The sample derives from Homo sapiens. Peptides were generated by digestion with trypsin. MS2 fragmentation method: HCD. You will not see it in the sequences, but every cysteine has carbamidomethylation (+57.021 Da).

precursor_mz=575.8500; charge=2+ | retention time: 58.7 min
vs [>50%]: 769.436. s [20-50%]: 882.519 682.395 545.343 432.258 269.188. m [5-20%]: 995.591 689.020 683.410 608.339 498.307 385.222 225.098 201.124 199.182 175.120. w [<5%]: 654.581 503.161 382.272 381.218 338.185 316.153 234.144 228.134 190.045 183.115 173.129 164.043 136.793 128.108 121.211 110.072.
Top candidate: (+42.01)-LLISHLSGIR
Certainty: good, 90%
Calculated mass: 1149.6870 Da
Precursor error: -1.3 ppm
Explained intensity: 75%
Backbone bonds with an ion: 6 of 9
Measured neutral mass: 1149.685 Da
Annotation: 175.120 = y1 | 432.258 = y4 | 545.343 = y5 | 769.436 = y7 | 385.222 = y7++ | 882.519 = y8 | 498.307 = y9++ | 269.188 = b2 | 382.272 = b3 | 128.108 = a1 | 173.129 = internal IS-CO | 183.115 = internal IS-H2O | 201.124 = internal IS | 225.098 = internal SH | 338.185 = internal ISH | 110.072 = imm(H)